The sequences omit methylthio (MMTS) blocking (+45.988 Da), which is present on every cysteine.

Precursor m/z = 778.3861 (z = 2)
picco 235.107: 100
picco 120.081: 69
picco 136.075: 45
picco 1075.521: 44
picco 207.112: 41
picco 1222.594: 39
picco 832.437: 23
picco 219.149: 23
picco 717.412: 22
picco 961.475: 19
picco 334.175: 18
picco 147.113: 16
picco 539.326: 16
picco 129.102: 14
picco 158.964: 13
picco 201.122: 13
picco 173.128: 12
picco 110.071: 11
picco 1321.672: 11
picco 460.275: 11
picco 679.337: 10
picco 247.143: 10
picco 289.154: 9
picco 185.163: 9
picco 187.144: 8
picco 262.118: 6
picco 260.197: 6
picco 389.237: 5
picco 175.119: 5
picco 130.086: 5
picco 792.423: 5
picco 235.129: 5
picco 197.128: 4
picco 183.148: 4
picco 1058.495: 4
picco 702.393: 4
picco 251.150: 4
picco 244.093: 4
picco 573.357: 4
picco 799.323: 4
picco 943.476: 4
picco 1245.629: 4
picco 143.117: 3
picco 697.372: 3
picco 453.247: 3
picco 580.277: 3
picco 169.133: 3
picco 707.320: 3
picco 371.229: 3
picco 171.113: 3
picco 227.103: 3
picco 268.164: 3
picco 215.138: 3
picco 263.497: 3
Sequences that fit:
#1 YAVFNEDGSLAELK - very high, 99%
PTMs: none | Formula: C70H106N16O24 | Precursor mass error: +0.7 ppm | Matched intensity: 79% | Bonds covered: 11 of 13 | Residues the ladder does not order: Y1-A2, G8-S9
Marked peaks:
120.081  immonium F
129.102  y(1)-H2O
130.086  y(1)-NH3
136.075  immonium Y
143.117  int AV-CO
147.113  y(1)
171.113  int AV
173.128  int SL-CO
201.122  int SL
207.112  a(2)
219.149  int VF-CO
235.107  b(2)
244.093  int NE
247.143  int VF
260.197  y(2)
262.118  int FN
334.175  b(3)
371.229  y(3)-H2O
389.237  y(3)
460.275  y(4)
573.357  y(5)
717.412  y(7)
832.437  y(8)
943.476  y(9)-H2O
961.475  y(9)
1058.495  y(10)-NH3
1075.521  y(10)
1222.594  y(11)

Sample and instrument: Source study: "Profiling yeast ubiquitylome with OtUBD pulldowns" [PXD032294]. This sample is of Saccharomyces cerevisiae origin. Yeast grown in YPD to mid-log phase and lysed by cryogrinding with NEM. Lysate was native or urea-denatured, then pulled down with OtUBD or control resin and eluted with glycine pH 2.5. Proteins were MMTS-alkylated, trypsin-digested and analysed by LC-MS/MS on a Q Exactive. Digestion enzyme: trypsin. Data acquired on Q Exactive.